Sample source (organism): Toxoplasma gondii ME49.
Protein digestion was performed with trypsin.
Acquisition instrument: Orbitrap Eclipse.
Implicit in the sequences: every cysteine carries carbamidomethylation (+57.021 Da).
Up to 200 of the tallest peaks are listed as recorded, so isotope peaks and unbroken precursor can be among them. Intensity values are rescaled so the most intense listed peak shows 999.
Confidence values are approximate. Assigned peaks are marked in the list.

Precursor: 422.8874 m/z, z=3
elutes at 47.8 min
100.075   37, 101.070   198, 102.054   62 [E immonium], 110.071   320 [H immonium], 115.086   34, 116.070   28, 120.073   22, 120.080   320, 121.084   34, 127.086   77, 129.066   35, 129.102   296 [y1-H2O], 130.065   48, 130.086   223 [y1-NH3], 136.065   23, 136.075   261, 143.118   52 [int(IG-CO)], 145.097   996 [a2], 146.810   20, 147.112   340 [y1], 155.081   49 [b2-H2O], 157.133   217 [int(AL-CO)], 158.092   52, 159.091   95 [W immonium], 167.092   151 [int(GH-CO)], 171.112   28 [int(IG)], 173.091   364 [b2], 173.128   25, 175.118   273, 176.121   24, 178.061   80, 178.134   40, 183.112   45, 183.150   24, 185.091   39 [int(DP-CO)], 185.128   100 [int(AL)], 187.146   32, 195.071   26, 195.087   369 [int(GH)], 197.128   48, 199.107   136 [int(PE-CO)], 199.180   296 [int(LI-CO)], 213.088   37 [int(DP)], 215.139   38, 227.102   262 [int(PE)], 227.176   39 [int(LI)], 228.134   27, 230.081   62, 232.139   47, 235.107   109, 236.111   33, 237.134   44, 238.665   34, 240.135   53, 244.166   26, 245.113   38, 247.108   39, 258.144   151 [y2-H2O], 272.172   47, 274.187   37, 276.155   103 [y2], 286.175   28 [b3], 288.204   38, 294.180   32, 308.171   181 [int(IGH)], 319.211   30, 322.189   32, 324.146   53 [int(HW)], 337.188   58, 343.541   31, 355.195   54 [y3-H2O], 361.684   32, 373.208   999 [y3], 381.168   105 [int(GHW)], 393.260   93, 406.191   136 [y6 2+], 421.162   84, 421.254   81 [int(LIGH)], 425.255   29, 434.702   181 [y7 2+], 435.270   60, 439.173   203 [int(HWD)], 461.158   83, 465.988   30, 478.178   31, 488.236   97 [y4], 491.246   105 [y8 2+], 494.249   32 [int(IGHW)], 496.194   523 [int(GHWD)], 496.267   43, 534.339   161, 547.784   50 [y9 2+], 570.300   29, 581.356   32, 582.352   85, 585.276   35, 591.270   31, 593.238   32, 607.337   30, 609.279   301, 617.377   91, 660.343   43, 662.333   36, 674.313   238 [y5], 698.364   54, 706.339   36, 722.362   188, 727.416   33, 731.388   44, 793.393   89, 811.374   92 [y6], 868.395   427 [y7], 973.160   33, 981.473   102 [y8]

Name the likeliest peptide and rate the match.
1. TALIGHWDPEK (confidence 0.99)